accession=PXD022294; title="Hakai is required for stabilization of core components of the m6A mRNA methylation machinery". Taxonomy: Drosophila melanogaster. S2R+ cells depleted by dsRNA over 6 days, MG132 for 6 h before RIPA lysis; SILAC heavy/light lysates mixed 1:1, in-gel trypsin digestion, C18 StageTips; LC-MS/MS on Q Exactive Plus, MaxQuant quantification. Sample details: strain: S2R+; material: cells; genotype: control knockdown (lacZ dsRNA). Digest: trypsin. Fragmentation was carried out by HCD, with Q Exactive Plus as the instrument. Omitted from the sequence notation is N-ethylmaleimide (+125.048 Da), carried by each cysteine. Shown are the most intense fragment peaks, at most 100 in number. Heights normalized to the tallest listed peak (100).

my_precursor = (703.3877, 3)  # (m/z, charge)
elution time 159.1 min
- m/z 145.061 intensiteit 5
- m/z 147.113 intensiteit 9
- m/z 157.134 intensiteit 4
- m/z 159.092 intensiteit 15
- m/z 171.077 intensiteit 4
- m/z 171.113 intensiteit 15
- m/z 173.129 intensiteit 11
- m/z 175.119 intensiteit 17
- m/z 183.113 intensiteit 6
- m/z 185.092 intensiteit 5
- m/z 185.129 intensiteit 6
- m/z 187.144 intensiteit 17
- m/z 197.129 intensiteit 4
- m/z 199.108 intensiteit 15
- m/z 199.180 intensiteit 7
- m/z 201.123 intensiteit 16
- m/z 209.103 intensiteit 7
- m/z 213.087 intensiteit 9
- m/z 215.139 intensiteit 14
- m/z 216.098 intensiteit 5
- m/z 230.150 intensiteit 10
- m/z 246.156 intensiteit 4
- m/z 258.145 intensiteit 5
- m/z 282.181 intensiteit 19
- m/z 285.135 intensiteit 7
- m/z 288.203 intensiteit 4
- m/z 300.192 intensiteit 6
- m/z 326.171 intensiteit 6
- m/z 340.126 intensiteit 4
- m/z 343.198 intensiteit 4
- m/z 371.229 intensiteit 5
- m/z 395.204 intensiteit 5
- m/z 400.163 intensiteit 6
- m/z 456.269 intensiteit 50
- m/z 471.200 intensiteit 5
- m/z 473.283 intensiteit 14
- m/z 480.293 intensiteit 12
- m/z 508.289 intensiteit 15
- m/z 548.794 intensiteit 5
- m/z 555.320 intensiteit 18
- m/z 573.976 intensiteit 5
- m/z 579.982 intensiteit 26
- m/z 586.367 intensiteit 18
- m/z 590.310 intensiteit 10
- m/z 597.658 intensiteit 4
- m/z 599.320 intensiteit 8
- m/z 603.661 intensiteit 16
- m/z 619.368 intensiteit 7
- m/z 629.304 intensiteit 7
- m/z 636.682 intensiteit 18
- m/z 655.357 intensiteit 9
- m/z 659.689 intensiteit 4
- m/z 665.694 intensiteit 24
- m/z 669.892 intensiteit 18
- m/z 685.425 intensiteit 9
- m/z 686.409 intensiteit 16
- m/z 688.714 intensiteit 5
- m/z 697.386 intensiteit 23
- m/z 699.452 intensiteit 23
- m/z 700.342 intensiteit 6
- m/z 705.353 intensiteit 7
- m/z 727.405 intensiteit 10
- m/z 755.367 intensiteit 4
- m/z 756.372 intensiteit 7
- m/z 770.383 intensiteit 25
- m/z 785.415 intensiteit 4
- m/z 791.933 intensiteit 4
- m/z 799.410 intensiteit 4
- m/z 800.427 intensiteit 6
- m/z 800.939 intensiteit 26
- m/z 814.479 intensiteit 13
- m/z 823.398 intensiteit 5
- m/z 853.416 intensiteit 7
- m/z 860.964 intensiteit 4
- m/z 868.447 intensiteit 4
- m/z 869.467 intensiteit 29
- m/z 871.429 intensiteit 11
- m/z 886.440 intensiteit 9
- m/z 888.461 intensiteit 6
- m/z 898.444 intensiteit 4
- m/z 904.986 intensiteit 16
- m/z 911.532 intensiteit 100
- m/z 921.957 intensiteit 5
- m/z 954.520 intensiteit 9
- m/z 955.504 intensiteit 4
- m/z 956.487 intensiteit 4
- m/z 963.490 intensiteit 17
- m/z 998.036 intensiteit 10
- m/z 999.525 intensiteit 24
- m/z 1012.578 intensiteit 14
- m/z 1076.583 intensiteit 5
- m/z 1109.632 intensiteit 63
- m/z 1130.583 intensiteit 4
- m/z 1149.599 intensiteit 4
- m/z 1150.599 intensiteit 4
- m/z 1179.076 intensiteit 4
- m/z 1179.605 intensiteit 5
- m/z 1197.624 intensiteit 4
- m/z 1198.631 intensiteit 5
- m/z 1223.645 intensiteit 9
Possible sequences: {"ISVAHFDTKPTPDIINALR": "high, 99%"}
Formula: C95H154N26O28
Theoretical neutral mass: 2107.1426 Da
Mass error: -0.6 ppm
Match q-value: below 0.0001
Observed mass: 2107.141 Da
Residues whose order the peaks leave open: N16-A17
Interpreted peaks: 175.119 [y1], 288.203 [y2], 473.283 [y4], 586.367 [y5], 699.452 [y6], 814.479 [y7], 911.532 [y8], 456.269 [y8^2], 1012.578 [y9], 1109.632 [y10], 555.320 [y10^2], 619.368 [y11^2], 669.892 [y12^2], 727.405 [y13^2], 800.939 [y14^2], 869.467 [y15^2], 904.986 [y16^2], 603.661 [y16^3], 954.520 [y17^2], 636.682 [y17^3], 998.036 [y18^2], 665.694 [y18^3], 201.123 [b2], 300.192 [b3], 371.229 [b4], 508.289 [b5], 655.357 [b6], 770.383 [b7], 871.429 [b8], 999.525 [b9], 548.794 [b10^2], 1197.624 [b11], 599.320 [b11^2], 705.353 [b13^2], 791.933 [y14-H2O^2], 183.113 [b2-H2O], 282.181 [b3-H2O], 853.416 [b8-H2O], 1179.605 [b11-H2O], 590.310 [b11-H2O^2], 173.129 [a2], 480.293 [a5], 697.386 [parent-H2O^3], 157.134 [internal AL-CO], 171.113 [internal VA], 185.092 [internal PD-CO], 185.129 [internal AL], 199.108 [internal PT], 209.103 [internal AH], 213.087 [internal PD], 230.150 [internal TK], 258.145 [internal SVA], 285.135 [internal HF], 326.171 [internal PDI], 395.204 [internal SVAH], 400.163 [internal HFD], 471.200 [internal AHFD], 1198.631 [b11 M+1]